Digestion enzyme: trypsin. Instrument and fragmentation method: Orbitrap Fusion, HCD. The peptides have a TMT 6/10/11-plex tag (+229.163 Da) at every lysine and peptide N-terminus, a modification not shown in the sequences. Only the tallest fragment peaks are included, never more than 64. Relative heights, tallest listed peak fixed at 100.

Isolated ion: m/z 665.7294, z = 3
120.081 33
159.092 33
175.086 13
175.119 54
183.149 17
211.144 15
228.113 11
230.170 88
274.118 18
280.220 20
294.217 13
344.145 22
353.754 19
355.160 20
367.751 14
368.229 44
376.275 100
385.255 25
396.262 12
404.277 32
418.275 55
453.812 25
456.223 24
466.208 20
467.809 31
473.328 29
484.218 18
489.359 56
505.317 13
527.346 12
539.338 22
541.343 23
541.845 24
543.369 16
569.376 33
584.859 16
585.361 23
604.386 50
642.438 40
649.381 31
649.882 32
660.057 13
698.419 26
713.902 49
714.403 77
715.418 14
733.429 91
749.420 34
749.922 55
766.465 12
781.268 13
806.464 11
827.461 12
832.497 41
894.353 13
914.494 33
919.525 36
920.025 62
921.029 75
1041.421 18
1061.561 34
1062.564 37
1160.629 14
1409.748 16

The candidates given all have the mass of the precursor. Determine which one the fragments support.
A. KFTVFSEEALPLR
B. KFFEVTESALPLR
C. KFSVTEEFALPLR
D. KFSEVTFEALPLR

It is A, KFTVFSEEALPLR.

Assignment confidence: very strong, 99%
Fragment assignments:
mz,ion
120.081,immonium F
175.119,y1
230.170,tag ion
294.217,b1^2
367.751,b2^2
368.229,y3-NH3
385.255,y3
418.275,b3^2
467.809,b4^2
541.343,b5^2
541.845,b5^2 M+1
569.376,y5
584.859,b6^2
585.361,b6^2 M+1
649.381,b7^2
649.882,b7^2 M+1
660.057,prec-NH3^3
698.419,y6
713.902,b8^2
714.403,b8^2 M+1
749.420,b9^2
749.922,b9^2 M+1
827.461,y7
914.494,y8
1061.561,y9
1062.564,y9 M+1
1160.629,y10